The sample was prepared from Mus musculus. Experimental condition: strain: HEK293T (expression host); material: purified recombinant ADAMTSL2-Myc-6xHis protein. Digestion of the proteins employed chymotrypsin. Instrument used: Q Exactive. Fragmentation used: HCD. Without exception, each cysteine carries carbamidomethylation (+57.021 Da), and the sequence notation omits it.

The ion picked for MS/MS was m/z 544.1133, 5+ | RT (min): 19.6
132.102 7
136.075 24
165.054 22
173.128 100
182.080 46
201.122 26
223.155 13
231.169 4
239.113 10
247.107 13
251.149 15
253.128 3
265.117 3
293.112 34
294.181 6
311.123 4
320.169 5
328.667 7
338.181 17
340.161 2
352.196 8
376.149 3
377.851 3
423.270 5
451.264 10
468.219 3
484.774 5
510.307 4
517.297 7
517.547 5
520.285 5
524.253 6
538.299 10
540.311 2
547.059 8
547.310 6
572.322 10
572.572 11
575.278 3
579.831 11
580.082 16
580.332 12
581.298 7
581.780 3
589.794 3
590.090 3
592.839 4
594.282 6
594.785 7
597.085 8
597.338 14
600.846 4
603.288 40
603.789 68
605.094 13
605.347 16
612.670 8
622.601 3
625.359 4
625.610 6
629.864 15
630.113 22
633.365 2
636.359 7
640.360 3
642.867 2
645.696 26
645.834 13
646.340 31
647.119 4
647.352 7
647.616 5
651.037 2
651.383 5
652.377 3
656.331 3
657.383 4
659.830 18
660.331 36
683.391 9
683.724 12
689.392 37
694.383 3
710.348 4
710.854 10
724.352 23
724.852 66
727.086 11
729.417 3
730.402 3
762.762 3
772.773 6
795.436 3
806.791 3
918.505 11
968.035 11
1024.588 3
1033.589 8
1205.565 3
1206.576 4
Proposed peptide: SLVTHIPAGARDIQIVERKKSADVL
Confidence in the match: 90%
Mods: none
Monoisotopic mass: 2715.5395 Da
Bond coverage: 8 of 24
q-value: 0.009
Protein's organism: Mus musculus
Neutral mass: 2715.530 Da
Order not fixed by the main ion series: S1-L2, V3-T4, P7-A8, G9-Q14, I15-D23
Marked peaks:
a2 173.128
y19 3+ 689.392
b2 201.122
y20 3+ 727.086
b5 538.299
y19 2+ 1033.589
y1 132.102
y21 3+ 772.773
b6 651.383
b5-H2O 520.285
y2 231.169
y19-H2O 2+ 1024.588
b14 2+ 730.402
y17 3+ 633.365